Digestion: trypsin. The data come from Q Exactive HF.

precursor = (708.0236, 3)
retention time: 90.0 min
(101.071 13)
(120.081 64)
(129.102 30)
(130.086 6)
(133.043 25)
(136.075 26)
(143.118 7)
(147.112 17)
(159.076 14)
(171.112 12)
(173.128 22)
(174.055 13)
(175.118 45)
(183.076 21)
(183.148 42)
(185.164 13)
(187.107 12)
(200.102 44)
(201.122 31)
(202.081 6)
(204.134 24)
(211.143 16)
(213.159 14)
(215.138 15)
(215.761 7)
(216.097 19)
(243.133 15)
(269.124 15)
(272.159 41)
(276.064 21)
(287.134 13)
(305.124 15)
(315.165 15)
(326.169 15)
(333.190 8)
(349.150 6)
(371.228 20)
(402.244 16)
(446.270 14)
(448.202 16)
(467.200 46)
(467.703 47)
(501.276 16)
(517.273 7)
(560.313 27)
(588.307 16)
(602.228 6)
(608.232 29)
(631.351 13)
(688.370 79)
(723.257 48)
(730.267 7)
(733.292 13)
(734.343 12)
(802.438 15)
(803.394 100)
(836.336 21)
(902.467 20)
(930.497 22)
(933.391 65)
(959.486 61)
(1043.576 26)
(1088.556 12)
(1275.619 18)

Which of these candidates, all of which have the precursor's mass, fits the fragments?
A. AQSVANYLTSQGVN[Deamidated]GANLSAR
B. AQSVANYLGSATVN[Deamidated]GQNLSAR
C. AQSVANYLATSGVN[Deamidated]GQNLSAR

AQSVANYLTSQGVN[Deamidated]GANLSAR (A).

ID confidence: very high
Explained peaks: 175.118: y1 | 333.190: y3 | 446.270: y4 | 560.313: y5 | 631.351: y6 | 688.370: y7 | 803.394: y8 | 902.467: y9 | 959.486: y10 | 1275.619: y13 | 200.102: b2 | 287.134: b3 | 734.343: b7 | 183.076: b2-NH3 | 269.124: b3-H2O | 272.159: int. LSA | 315.165: int. QSV | 349.150: int. ANY | 101.071: immonium Q | 136.075: immonium Y